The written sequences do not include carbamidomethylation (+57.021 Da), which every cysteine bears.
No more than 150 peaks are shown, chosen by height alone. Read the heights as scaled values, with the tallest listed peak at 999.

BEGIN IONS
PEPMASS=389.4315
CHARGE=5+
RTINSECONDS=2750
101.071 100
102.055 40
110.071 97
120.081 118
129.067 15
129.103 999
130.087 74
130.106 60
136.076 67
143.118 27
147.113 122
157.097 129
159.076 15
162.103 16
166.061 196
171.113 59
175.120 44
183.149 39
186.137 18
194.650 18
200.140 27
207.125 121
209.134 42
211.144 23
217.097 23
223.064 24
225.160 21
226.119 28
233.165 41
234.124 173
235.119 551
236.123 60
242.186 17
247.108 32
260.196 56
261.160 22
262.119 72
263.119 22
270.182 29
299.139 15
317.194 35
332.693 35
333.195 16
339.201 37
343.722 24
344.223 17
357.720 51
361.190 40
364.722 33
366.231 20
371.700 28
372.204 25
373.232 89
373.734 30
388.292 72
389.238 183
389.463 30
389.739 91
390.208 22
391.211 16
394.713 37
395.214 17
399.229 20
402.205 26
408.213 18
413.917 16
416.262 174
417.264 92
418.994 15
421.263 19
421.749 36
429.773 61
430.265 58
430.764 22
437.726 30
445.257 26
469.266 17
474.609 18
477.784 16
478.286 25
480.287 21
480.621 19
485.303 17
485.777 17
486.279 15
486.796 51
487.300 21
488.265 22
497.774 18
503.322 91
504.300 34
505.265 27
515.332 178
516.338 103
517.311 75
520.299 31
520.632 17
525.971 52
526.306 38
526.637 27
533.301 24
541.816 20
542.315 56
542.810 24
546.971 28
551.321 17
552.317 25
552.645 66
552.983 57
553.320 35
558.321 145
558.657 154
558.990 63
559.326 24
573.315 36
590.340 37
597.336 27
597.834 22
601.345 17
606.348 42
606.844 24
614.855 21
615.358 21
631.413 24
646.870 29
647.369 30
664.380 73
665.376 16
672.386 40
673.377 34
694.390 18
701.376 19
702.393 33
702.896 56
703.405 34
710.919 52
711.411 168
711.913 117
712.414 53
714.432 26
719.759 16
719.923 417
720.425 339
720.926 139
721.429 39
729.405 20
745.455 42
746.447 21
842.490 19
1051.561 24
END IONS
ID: LGVPHPLQQNLNKDKIK at M+1 [probable, 90%]
Mods: none
Monoisotopic mass: 1941.1160 Da
Bond coverage: 15 of 16
Order not fixed by the main ion series: L1-G2
Marked peaks:
129.10 y1-H2O
719.92 y12²⁺
720.43 y12²⁺+i
711.41 b13-H2O²⁺
558.66 y14³⁺+i
558.32 y14³⁺
720.93 y12²⁺+2i
147.11 y1
711.91 b13-H2O²⁺+i
101.07 Imm-Q
110.07 Imm-H
503.32 y4
373.23 y6²⁺
130.09 y1-NH3
558.99 y14³⁺+2i
429.77 y7²⁺
130.11 y1-H2O+i
171.11 b2
260.20 y2
542.32 y9-NH3²⁺
712.41 b13-H2O²⁺+2i
525.97 y13³⁺
710.92 y12-H2O²⁺
486.80 y8²⁺
357.72 b7²⁺
606.35 y10-NH3²⁺
745.46 y6
721.43 y12²⁺+3i
526.31 y13³⁺+i
590.34 b11-H2O²⁺
339.20 internal-PLQ
421.75 b8²⁺
573.32 internal-PHPLQ
504.30 b5
364.72 y6-NH3²⁺
373.73 y6²⁺+i
270.18 b3
526.64 y13³⁺+2i
143.12 a2
714.43 b7
445.26 internal-PHPL
478.29 y8-NH3²⁺
559.33 y14³⁺+3i
631.41 y5
211.14 y5³⁺
615.36 y10²⁺+i
480.29 y12³⁺
614.86 y10²⁺
487.30 y8²⁺+i
541.82 y9-H2O²⁺
421.26 y7-NH3²⁺
701.38 internal-PHPLQQ
480.62 y12³⁺+i
842.49 b8
194.65 y3²⁺
186.14 y3-NH3²⁺
694.39 internal-PLQQNL
485.30 y4-H2O
601.35 b6
242.19 a3
485.78 b9²⁺
391.21 internal-GVPH
477.78 y8-H2O²⁺
486.28 b9²⁺+i

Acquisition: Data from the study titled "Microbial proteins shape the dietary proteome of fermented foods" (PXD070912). Proteins were subjected to digestion with trypsin. The peptide ions were fragmented by HCD; the mass spectrometer was Orbitrap Exploris 480.